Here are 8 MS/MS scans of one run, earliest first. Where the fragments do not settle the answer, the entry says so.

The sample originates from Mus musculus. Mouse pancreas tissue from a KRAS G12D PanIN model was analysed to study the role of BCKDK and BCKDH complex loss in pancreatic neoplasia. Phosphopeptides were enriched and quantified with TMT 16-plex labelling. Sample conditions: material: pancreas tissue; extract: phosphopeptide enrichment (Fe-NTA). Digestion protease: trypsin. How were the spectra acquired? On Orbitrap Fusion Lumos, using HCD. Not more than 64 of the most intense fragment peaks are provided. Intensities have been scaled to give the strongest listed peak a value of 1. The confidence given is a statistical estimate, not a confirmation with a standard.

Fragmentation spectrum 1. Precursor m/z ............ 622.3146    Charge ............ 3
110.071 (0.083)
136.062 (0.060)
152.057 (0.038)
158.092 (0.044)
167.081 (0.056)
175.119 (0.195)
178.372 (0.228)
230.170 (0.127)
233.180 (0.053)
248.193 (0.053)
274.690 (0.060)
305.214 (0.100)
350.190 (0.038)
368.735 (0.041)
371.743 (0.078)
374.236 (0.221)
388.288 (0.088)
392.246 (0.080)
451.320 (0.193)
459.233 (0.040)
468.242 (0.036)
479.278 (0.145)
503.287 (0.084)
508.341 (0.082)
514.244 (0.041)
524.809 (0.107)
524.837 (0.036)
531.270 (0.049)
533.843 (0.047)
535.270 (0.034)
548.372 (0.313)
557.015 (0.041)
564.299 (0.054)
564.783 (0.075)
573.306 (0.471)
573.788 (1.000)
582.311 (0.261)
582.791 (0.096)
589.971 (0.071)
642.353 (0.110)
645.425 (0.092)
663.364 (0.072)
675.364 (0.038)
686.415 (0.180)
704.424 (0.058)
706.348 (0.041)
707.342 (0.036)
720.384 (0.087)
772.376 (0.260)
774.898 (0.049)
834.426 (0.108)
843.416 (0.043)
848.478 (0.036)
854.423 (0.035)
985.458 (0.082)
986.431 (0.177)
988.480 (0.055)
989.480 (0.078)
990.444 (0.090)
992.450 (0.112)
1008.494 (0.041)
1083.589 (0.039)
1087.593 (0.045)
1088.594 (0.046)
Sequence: [TMTpro]-SSPSGNTQSS[Phospho]PK[TMTpro]
Confidence: 0.75
Alternatives: [TMTpro]-SSPSGNTQS[Phospho]SPK[TMTpro] (0.20)
The site of the modification is ambiguous.
Source protein: B-cell CLL/lymphoma 9 protein (Bcl9, Q9D219); Protein's organism: Mus musculus
Assignments under the best match: y2^2 at 274.69 | cleaved tag at 305.21 | b1 at 392.25 | y1 at 451.32 | b2 at 479.28 | y2 at 548.37 | b4 at 663.36 | y4-H3PO4 at 704.42 | b5 at 720.38 | b6 at 834.43

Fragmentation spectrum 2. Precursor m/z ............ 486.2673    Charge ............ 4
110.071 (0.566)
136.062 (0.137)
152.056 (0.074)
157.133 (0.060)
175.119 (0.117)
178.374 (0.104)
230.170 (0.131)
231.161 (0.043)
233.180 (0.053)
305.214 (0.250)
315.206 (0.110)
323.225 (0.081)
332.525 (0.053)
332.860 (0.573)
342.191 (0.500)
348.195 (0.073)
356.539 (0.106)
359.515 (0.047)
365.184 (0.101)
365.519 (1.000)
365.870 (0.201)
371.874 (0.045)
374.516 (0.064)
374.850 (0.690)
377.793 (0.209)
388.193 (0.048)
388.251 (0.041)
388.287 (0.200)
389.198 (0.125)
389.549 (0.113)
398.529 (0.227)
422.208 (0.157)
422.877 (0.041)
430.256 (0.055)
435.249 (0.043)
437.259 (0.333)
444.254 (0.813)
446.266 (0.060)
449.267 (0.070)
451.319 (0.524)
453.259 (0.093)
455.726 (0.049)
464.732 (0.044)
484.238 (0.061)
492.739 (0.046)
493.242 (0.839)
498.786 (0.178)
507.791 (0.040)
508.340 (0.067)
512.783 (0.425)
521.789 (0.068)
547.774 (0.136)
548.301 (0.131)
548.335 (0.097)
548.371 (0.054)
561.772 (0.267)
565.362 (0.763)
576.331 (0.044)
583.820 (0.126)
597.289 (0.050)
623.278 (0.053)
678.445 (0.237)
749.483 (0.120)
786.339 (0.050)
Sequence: [TMTpro]-RVS[Phospho]GSGGHAAINK[TMTpro]
Confidence: 0.90
Alternatives: [TMTpro]-RVSGS[Phospho]GGHAAINK[TMTpro] (0.10)
The site of the modification is ambiguous.
Bond coverage: 8 of 12; Source protein: Microtubule-associated tumor suppressor 1 homolog (Mtus1, Q5HZI1); Protein's organism: Mus musculus
Assignments under the best match: imm H at 110.07 | b1^2 at 231.16 | cleaved tag at 305.21 | b3-H3PO4^2 at 315.21 | b8^3 at 374.85 | b9^3 at 398.53 | b10^3 at 422.21 | b7-H3PO4^2 at 444.25 | y1 at 451.32 | b6-H2O^2 at 455.73 | b6^2 at 464.73 | b7-H2O^2 at 484.24 | b7^2 at 493.24 | b8-H3PO4^2 at 512.78 | b9-H3PO4^2 at 548.30 | y2-NH3 at 548.34 | b8^2 at 561.77 | y2 at 565.36 | b10-H3PO4^2 at 583.82 | b9^2 at 597.29 | y3 at 678.45 | y4 at 749.48

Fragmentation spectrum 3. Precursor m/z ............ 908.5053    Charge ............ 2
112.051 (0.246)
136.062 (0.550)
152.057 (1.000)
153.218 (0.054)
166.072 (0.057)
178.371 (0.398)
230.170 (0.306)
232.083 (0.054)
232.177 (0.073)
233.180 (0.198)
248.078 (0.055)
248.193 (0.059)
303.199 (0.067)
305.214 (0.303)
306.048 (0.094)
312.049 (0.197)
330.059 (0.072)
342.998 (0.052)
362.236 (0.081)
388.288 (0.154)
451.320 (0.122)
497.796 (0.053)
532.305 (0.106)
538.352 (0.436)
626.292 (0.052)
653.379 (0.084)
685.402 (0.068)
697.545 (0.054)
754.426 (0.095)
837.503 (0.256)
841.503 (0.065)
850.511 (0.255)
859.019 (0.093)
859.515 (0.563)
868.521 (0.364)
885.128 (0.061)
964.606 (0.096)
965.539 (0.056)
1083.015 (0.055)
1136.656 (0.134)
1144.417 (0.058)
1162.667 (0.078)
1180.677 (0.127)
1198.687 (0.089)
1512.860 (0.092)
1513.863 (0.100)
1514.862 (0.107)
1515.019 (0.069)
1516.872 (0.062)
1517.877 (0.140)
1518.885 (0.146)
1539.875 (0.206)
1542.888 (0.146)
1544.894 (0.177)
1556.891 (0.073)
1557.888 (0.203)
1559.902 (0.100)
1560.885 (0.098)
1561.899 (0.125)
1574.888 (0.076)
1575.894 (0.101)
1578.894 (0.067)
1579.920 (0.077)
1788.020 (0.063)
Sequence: [TMTpro]-GTS[Phospho]K[TMTpro]TDSK[TMTpro]
Confidence: 0.65
Alternatives: [TMTpro]-GT[Phospho]SK[TMTpro]TDSK[TMTpro] (0.30)
The site of the modification is ambiguous.
Source protein: Serine/arginine-rich splicing factor 10 (Srsf10, Q9R0U0); Protein's organism: Mus musculus
Assignments under the best match: cleaved tag at 305.21 | b1 at 362.24 | y1 at 451.32 | b3-H3PO4 at 532.31 | y2 at 538.35 | y3 at 653.38 | y4 at 754.43 | precursor-H3PO4^2 at 859.52 | b4-H3PO4 at 964.61 | b6-H3PO4 at 1180.68

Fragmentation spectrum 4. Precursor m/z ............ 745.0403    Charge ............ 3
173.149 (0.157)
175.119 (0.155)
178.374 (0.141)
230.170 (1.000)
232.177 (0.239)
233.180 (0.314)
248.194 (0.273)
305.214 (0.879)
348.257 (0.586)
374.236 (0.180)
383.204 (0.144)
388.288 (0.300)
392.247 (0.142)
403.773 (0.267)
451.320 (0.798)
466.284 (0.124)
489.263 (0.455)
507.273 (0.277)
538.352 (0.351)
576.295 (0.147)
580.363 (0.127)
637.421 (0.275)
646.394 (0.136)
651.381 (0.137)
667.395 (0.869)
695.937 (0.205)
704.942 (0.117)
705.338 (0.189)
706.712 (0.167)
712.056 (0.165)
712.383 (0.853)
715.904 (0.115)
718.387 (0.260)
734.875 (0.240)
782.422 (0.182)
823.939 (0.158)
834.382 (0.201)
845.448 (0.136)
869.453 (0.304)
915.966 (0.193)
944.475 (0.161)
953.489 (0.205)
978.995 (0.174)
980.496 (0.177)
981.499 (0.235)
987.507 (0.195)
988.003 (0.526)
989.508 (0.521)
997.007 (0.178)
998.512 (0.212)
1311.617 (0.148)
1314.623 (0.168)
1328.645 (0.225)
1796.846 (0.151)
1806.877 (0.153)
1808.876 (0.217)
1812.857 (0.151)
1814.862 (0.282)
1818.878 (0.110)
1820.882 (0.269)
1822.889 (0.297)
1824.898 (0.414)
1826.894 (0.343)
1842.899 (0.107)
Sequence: [TMTpro]-SDS[Phospho]EEK[TMTpro]SDSEK[TMTpro]
Confidence: 0.95
Bond coverage: 9 of 10; Source protein: Translocation protein SEC62 (Sec62, Q8BU14); Protein's organism: Mus musculus
Assignments: cleaved tag at 305.21 | y4-NH3^2 at 383.20 | b1 at 392.25 | y1 at 451.32 | b2-H2O at 489.26 | b2 at 507.27 | b3-H3PO4 at 576.30 | y2 at 580.36 | y6^2 at 651.38 | y3 at 667.40 | b4-H3PO4 at 705.34 | precursor-H3PO4^3 at 712.38 | y7^2 at 715.90 | b8-H3PO4^2 at 734.88 | y4 at 782.42 | b5-H3PO4 at 834.38 | y5 at 869.45

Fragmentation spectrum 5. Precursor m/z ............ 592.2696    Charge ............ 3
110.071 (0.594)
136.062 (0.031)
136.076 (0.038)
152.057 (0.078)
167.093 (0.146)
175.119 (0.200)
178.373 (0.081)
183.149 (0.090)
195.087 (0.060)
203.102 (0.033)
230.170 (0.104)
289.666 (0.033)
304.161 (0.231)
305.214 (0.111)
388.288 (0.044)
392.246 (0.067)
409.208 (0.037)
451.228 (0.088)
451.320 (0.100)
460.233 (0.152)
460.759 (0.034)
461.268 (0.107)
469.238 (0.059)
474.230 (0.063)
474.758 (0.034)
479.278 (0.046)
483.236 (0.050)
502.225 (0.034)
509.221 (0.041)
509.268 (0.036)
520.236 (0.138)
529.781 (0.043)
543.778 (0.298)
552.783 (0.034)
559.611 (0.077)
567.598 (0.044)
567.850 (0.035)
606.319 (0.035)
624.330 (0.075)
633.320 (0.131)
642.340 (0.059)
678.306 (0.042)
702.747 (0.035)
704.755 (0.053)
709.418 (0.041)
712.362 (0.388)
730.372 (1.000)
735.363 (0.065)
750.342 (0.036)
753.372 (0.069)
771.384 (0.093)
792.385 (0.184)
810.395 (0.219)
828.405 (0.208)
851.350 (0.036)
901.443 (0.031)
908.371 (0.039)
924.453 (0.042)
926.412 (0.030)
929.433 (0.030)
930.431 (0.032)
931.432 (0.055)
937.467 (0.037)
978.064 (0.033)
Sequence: [TMTpro]-SS[Phospho]YEGHPLSEER
Confidence: 0.95
Bond coverage: 8 of 11; Source protein: Secretogranin-1 (Chgb, P16014); Protein's organism: Mus musculus
Assignments: imm H at 110.07 | imm Y at 136.08 | GH-CO internal at 167.09 | y1 at 175.12 | GH internal at 195.09 | y2 at 304.16 | cleaved tag at 305.21 | b1 at 392.25 | b2-H3PO4 at 461.27 | b6-H3PO4^2 at 474.23 | y4-H2O at 502.23 | y4 at 520.24 | precursor-H3PO4^3 at 559.61 | b3-H3PO4 at 624.33 | y5 at 633.32 | y6-H2O at 712.36 | y6 at 730.37 | b4-H3PO4 at 753.37 | b5-H3PO4 at 810.40 | b4 at 851.35 | b5 at 908.37 | y8 at 924.45

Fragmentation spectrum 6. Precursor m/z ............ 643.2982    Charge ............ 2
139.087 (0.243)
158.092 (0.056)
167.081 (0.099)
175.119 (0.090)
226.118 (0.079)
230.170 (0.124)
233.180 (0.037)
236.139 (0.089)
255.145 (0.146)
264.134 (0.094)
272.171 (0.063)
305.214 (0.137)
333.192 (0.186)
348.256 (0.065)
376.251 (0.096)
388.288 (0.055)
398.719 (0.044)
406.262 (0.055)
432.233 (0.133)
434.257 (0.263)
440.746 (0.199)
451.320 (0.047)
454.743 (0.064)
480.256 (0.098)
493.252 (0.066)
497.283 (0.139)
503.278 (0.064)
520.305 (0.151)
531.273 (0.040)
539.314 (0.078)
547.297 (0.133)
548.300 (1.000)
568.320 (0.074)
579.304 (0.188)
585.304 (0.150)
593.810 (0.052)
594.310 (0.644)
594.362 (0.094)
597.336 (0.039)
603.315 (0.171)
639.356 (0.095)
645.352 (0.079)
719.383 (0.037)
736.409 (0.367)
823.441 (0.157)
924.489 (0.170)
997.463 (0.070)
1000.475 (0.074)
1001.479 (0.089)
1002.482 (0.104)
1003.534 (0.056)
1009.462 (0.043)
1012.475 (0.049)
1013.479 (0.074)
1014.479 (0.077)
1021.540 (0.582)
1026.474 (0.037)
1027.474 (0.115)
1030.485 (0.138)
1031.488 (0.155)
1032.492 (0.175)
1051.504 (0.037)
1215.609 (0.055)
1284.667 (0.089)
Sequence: [TMTpro]-AYS[Phospho]SFGGGR
Confidence: 0.50
Alternatives: [TMTpro]-AYSS[Phospho]FGGGR (0.35)
The site of the modification is ambiguous.
Assignments under the best match: y1-NH3 at 158.09 | y1 at 175.12 | cleaved tag at 305.21 | a1 at 348.26 | b1 at 376.25 | y5 at 493.25 | b2 at 539.31 | precursor-H3PO4^2 at 594.31

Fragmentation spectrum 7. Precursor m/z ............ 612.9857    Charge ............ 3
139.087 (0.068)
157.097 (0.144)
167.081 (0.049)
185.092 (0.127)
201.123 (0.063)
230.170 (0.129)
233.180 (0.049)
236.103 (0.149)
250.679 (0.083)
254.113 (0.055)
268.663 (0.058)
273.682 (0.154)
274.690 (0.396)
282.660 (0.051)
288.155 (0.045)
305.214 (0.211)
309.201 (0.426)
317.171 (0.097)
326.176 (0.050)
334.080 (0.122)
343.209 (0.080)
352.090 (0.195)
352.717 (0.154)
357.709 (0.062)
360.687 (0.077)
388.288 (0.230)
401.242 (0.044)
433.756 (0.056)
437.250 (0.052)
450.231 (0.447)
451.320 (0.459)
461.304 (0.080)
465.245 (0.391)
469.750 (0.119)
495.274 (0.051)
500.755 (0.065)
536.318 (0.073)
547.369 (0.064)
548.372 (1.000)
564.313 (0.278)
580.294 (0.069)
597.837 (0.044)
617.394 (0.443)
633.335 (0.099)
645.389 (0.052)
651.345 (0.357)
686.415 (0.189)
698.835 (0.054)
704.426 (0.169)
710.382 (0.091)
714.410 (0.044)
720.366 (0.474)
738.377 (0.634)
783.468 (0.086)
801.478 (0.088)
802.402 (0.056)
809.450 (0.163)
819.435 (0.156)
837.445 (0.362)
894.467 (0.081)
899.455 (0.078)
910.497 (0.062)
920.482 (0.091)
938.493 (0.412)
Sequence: [TMTpro]-C[Carbamidomethyl]VSSVTPSS[Phospho]PK[TMTpro]
Confidence: 0.98
Bond coverage: 9 of 10; Source protein: Cilia- and flagella-associated protein 97 (Cfap97, Q6ZPR1); Protein's organism: Mus musculus
Assignments: PS-CO internal at 157.10 | PS-H2O internal at 167.08 | PS internal at 185.09 | VT internal at 201.12 | y2^2 at 274.69 | SVT internal at 288.16 | cleaved tag at 305.21 | y3-H3PO4^2 at 309.20 | PSS[Phospho]-H2O internal at 334.08 | PSS[Phospho] internal at 352.09 | y4-H3PO4^2 at 352.72 | y5-H3PO4^2 at 401.24 | a1 at 437.25 | y5^2 at 450.23 | y1 at 451.32 | b1 at 465.25 | y6^2 at 500.76 | a2 at 536.32 | y2 at 548.37 | b2 at 564.31 | y3-H3PO4 at 617.39 | b3-H2O at 633.34 | b3 at 651.35 | y4-H3PO4 at 704.43 | a4 at 710.38 | b4-H2O at 720.37 | b4 at 738.38 | y5-H3PO4 at 801.48 | y4 at 802.40 | a5 at 809.45 | b5-H2O at 819.44 | b5 at 837.45 | y5 at 899.46 | a6 at 910.50 | b6-H2O at 920.48 | b6 at 938.49

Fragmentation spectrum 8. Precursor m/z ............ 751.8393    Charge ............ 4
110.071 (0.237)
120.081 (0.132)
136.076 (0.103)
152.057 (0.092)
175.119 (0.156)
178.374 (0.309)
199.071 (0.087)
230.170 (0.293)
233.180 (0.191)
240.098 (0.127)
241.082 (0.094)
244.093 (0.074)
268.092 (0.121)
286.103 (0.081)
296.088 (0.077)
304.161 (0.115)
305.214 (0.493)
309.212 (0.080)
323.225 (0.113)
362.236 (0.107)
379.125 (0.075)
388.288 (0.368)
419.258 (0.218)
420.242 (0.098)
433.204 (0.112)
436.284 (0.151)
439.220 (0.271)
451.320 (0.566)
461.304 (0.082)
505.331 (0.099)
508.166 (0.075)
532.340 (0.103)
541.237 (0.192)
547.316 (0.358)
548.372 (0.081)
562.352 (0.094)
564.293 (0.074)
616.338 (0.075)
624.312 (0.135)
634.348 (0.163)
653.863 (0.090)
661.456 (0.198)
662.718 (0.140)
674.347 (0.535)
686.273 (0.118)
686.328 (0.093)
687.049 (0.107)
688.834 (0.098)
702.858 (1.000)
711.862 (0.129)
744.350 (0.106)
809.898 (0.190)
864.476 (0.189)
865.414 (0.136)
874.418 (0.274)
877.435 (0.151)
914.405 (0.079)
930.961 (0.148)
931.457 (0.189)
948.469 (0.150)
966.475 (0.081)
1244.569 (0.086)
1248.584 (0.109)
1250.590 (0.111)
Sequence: [TMTpro]-GGQSNEALELEEK[TMTpro]ES[Phospho]S[Phospho]DEER
Confidence: 0.90
Bond coverage: 9 of 19; Source protein: Small integral membrane protein 24 (Smim24, Q0VG18); Protein's organism: Mus musculus
Assignments: y1 at 175.12 | y2 at 304.16 | cleaved tag at 305.21 | b1 at 362.24 | b2 at 419.26 | y3 at 433.20 | b3 at 547.32 | b4-H2O at 616.34 | b4 at 634.35 | b6 at 877.44 | b7 at 948.47